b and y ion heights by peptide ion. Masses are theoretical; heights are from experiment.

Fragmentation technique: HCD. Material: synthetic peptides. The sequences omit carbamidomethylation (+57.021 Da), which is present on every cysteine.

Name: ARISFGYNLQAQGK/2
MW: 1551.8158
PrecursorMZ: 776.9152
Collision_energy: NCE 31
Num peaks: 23
147.113 27 y1
204.134 100 y2
228.146 9 b2
332.193 45 y3
403.230 73 y4
428.262 9 b4
455.233 18 b8++
511.775 27 b9++
531.289 27 y5
575.330 18 b5
575.804 18 b10++
611.322 18 b11++
632.352 18 b6
644.373 9 y6
758.416 18 y7
795.415 36 b7
909.458 73 b8
978.500 9 y9
1022.542 55 b9
1150.600 73 b10
1221.637 64 b11
1349.696 45 b12
1406.718 18 b13

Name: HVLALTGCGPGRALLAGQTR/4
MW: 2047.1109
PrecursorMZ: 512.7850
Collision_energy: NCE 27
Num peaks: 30
175.119 2 y1
237.135 9 b2
266.646 3 y5++
276.167 2 y2
318.197 4 b6++
323.188 5 y6++
346.708 2 b7++
350.219 4 b3
380.560 11 y11+++
404.225 5 y3
407.217 3 b12+++
421.256 27 b4
452.910 7 y13+++
461.247 34 y4
505.600 3 y15+++
521.809 3 y10++
532.284 38 y5
534.340 35 b5
570.336 62 y11++
598.847 100 y12++
610.322 4 b12++
635.388 10 b6
645.368 18 y6
645.840 24 b13++
678.862 41 y13++
692.409 10 b7
702.382 25 b14++
707.373 55 y14++
757.896 14 y15++
758.924 14 b15++

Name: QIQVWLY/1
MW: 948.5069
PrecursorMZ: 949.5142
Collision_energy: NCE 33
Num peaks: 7
242.150 45 b2
295.165 5 y2
370.208 100 b3
469.277 47 b4
481.245 3 y3
655.356 14 b5
768.440 11 b6

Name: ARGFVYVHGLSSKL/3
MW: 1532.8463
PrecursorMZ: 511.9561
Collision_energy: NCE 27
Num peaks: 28
132.102 40 y1
228.146 3 b2
260.197 13 y2
347.229 7 y3
347.687 8 b6++
371.216 67 y7++
397.221 5 b7++
420.751 7 y8++
432.235 3 b4
434.261 12 y4
465.751 68 b8++
494.262 76 b9++
502.282 3 y9++
531.304 29 b5
547.345 9 y5
550.804 49 b10++
551.816 6 y10++
594.320 47 b11++
604.366 69 y6
637.836 45 b12++
653.861 6 y12++
694.367 57 b6
701.883 65 b13++
741.425 37 y7
793.436 100 b7
840.494 6 y8
930.494 7 b8
1100.600 2 b10

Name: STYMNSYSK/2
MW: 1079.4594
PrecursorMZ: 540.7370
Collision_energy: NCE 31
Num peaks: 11
147.113 6 y1
189.087 29 b2
234.145 12 y2
352.150 4 b3
397.208 9 y3
446.697 10 y7++
484.240 13 y4
598.283 45 y5
729.324 74 y6
892.387 100 y7
993.435 5 y8

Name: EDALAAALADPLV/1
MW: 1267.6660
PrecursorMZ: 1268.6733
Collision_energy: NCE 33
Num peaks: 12
231.170 8 y2
245.077 12 b2
316.114 71 b3
328.223 67 y3
429.198 31 b4
443.250 14 y4
500.235 56 b5
514.287 2 y5
571.272 93 b6
642.309 100 b7
755.393 19 b8
826.430 5 b9

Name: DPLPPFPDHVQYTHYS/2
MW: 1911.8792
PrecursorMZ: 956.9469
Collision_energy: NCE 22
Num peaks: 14
213.087 2 b2
326.171 5 b3
406.172 3 y3
423.224 3 b4
507.220 2 y4
667.345 2 b6
670.283 1 y5
794.365 100 y13++
822.894 10 b14++
850.907 10 y14++
899.433 21 y15++
904.426 16 b15++
1034.469 2 y8
1246.549 3 y10

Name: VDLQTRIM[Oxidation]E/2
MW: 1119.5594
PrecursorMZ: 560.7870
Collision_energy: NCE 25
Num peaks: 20
148.060 10 y1
215.103 52 b2
295.096 36 y2
328.187 25 b3
397.197 7 y6++
408.180 17 y3
413.743 4 b7++
453.739 71 y7++
456.245 15 b4
487.260 34 b8++
511.253 6 y8++
557.293 6 b5
564.281 26 y4
665.329 100 y5
713.394 21 b6
793.387 75 y6
826.478 28 b7
906.471 45 y7
973.514 7 b8
1021.498 34 y8